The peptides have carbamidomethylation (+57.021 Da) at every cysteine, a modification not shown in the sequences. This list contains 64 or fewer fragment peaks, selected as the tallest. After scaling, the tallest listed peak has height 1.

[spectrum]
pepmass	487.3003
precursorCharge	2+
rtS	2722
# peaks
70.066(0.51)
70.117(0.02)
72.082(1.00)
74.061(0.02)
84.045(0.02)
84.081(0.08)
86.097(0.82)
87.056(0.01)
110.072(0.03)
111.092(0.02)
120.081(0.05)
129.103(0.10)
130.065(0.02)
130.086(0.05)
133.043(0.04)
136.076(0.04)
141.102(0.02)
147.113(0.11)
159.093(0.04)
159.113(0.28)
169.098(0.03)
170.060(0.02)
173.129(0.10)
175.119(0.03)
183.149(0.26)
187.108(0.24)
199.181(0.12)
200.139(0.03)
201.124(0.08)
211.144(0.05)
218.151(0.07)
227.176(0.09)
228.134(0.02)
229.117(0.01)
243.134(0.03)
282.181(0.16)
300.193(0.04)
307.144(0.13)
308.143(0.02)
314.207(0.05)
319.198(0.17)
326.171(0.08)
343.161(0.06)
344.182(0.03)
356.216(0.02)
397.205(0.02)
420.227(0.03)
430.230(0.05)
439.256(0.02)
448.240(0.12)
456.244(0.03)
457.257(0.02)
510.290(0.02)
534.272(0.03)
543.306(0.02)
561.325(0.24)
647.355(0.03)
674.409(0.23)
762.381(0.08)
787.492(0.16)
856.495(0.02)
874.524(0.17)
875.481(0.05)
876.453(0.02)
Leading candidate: VSLLIETAK
Certainty: 0.99
Also possible: none close
Share of listed intensity explained: 71% | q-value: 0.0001 | Precursor neutral mass: 972.586 Da | Stretches of unproven order: none
Peak identities: 147.11 y1 +K, 218.15 y2 +A, 319.20 y3 +T, 448.24 y4 +E, 561.33 y5 +I, 674.41 y6 +L, 787.49 y7 +L, 874.52 y8 +S, 187.11 b2 +VS, 300.19 b3 +L, 129.10 y1-H2O, 130.09 y1-NH3, 200.14 y2-H2O, 201.12 y2-NH3, 430.23 y4-H2O, 169.10 b2-H2O, 282.18 b3-H2O, 159.11 a2, 199.18 internal LL-CO, 227.18 internal LL, 243.13 internal IE, 314.21 internal SLL, 326.17 internal IET-H2O, 344.18 internal IET, 356.22 internal LIE, 72.08 V immonium, 74.06 T immonium, 84.05 E-H2O immonium, 84.08 K-NH3 immonium, 86.10 L/I immonium

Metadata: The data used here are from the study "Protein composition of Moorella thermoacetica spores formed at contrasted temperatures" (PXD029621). The sample was prepared from Moorella thermoacetica ATCC 39073. Sample conditions: strain: ATCC 39073; material: spores; treatment: sporulation at 55 °C; medium: meat liver agar; extract: total spore protein extract. Protein cleavage by trypsin. Instrument used: Exactive Plus. Fragmentation used: HCD.